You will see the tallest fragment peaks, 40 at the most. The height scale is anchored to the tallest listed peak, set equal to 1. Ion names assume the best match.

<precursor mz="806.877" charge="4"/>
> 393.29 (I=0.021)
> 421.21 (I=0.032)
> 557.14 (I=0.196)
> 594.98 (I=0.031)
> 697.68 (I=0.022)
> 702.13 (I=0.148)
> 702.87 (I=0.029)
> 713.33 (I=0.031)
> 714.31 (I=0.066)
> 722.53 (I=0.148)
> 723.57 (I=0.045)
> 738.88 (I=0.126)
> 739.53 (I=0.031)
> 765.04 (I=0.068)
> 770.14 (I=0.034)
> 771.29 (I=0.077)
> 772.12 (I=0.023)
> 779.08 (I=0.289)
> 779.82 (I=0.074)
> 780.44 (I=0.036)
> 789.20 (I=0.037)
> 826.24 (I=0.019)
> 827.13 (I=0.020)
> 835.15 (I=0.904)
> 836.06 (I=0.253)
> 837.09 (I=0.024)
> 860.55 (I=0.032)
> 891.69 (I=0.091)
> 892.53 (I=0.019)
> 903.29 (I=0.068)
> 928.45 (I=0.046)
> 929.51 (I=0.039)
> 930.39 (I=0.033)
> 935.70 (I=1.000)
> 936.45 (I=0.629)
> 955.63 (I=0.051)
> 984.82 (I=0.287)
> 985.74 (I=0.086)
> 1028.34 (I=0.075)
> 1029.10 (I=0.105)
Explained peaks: 714.31 (y_6); 835.15 (y_15 2+); 557.14 (y_15 3+); 891.69 (y_16 2+); 955.63 (y_17 2+); 935.70 (y_25 3+); 984.82 (y_26 3+); 421.21 (b_4); 722.53 (b_13 2+); 779.08 (b_14 2+)
Ranking:
* AAMFPETLDEGMQIPSTQFDAAHPTNVQR, carrying a sodium ion in place of a proton (+21.982 Da) at an undetermined site	possible
Precursor neutral mass: 3223.479 Da

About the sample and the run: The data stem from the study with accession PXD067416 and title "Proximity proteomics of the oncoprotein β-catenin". Sample species: Homo sapiens. Conditions of this sample: strain: HEK293T; material: cells, streptavidin pull-down of biotinylated proteins; genotype: BioID-CTNNB1 fusion, transient; treatment: biotin; dose: 50 µM biotin; time: 18 h biotin labelling; medium: DMEM with 10% fetal bovine serum. Digestion was done with trypsin. The mass spectrometer used was LTQ Orbitrap Velos, with CID as the fragmentation method. Fragment masses are of low resolution, good to about 0.5 m/z.